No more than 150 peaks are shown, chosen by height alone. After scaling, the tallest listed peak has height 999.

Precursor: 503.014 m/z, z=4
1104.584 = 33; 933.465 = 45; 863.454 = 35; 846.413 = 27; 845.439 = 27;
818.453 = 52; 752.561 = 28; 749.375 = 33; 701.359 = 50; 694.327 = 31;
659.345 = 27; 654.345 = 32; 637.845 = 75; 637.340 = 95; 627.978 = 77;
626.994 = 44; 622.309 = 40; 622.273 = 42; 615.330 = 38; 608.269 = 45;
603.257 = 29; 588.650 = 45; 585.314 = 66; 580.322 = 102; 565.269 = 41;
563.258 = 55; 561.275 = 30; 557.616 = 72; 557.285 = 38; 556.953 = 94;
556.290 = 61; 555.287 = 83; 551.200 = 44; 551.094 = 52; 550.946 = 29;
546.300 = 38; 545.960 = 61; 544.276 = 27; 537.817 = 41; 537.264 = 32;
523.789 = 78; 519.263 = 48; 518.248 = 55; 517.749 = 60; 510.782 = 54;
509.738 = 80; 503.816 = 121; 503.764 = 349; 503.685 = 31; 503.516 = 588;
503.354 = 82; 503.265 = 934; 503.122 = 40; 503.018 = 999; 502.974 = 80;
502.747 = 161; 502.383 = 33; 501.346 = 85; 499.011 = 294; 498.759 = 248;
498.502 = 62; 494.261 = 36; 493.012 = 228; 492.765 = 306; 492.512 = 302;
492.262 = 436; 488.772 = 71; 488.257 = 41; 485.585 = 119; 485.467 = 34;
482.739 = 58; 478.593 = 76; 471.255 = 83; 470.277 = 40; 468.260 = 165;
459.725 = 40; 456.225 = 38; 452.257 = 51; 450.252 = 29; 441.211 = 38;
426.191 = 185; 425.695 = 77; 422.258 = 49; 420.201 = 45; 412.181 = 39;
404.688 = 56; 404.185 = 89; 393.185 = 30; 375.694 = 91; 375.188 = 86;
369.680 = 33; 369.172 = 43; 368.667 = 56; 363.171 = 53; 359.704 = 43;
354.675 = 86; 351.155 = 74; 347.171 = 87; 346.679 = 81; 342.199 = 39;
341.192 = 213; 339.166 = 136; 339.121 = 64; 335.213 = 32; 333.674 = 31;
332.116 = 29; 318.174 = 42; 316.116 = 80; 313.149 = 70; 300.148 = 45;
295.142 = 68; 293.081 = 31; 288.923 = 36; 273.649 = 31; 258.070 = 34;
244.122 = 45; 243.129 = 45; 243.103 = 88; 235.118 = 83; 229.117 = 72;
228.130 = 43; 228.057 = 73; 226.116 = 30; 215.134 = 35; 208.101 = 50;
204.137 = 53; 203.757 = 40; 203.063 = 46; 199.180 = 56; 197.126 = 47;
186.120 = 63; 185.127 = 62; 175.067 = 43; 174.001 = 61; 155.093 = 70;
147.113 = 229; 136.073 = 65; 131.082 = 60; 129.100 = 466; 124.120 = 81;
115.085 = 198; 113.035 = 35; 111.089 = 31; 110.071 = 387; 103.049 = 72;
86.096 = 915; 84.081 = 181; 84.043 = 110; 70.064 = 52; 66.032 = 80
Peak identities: y1 +K (147.113); y2 +G (204.137); y3 +H (341.192); y4 +D (456.225); y5 +V (555.287); y6++ +H (346.679); y7 +G (749.375); y7++ (375.188); y10++ +AII (523.789); y11++ +L (580.322); y12++ +N (637.340); y15++ +PHQ (818.453); y15+++ (545.960); b2 +SD (203.063); b5 +K(+43.01)PH (608.269); b6++ +Q (368.667); b7++ +N (425.695); b9++ +LA (517.749); b12++ +IIG (659.345); b13+++ +H (485.585); b15+++ +VD (556.953); y1-H2O (129.100); y8-NH3 (845.439); precursor-H2O++++ (498.502); precursor-NH3++++ (498.759); imm P (70.064); imm Q-NH3 (84.043); imm K-NH3 (84.081); imm L/I (86.096); imm H (110.071); y3 iso1 (342.199); b6++ iso1 (369.172); precursor-NH3++++ iso1 (499.011); b9++ iso1 (518.248); y15+++ iso1 (546.300); y5 iso1 (556.290); b15+++ iso1 (557.285); b15+++ iso2 (557.616); y12++ iso1 (637.845)
Proposed peptide: SDK(+43.01)PHQNLAIIGHVDHGK
Estimated confidence: long shot
Runners-up: (+43.01)-SDKPHQNLAIIGHVDHGK - long shot
The fragments leave the site open.
Precursor neutral mass: 2008.027 Da

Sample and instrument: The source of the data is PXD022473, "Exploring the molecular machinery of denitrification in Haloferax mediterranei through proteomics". The specimen is from Haloferax mediterranei ATCC 33500. Sample details: strain: R-4 (ATCC 33500); material: membrane fraction (detergent micelles); genotype: wild type; treatment: anaerobic with 50 mM nitrate (denitrifying); time: 6 days anaerobic incubation; medium: 20% salt water with 0.5% yeast extract; extract: Triton X-100 solubilised membrane proteins; method: reversed-phase peptide LC, positive ESI QTOF, Auto MS/MS. Proteins were cut into peptides with trypsin. MS2 fragmentation method: CID.